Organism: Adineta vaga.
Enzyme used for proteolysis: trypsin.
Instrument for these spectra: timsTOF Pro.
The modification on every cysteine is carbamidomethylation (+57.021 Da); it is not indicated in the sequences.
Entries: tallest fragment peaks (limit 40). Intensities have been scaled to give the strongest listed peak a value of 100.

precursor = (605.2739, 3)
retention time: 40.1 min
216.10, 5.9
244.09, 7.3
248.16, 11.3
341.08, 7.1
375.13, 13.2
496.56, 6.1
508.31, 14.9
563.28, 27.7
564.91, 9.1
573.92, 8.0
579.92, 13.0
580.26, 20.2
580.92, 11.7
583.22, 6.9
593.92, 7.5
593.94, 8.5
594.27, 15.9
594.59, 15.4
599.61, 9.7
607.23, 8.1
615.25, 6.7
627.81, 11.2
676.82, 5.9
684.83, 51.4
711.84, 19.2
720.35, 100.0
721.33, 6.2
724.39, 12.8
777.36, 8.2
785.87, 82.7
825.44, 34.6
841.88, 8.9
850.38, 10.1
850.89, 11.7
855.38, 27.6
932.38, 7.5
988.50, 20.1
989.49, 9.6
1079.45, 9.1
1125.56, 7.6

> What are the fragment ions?
y12(2+) (720.35), y13(2+) (785.87), y11(2+) (684.83), y7 (825.44), y9(2+) (563.28), y8 (988.50), y12-17(2+) (711.84), y4 (508.31), b3 (375.13), y6 (724.39), y14(2+) 13C (850.89), y2 (248.16), y10(2+) (627.81), y14(2+) (850.38), y14-17(2+) (841.88), y13-17(2+) (777.36), y9 (1125.56), b2 (244.09)

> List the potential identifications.
NEMANEHYTTDFITK 0.99